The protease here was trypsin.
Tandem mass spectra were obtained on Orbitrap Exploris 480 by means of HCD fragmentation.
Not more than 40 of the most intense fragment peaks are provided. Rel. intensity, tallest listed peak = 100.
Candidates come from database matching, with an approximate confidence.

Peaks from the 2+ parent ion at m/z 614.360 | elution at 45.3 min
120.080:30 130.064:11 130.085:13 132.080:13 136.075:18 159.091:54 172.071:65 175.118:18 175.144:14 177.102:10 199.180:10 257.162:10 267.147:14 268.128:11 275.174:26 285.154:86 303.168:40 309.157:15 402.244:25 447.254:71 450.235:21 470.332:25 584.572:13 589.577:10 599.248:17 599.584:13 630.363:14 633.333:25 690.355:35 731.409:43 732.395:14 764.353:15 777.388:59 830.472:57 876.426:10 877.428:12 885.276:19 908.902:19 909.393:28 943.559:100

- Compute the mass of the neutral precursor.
  1226.705 Da [(m/z − 1.00728) × 2].

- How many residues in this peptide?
  11 residues in total.

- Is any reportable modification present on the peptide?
  Yes, the peptide is modified: carbamidomethylation on C7.

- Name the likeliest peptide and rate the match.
  NGILVTC[Carbamidomethyl]PILK [secure, 99%]

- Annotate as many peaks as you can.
  470.332 y4+, 630.363 y5+, 731.409 y6+, 830.472 y7+, 943.559 y8+, 172.071 b2+, 285.154 b3+, 130.085 y1-NH3+, 267.147 b3-H2O+, 268.128 b3-NH3+, 257.162 a3+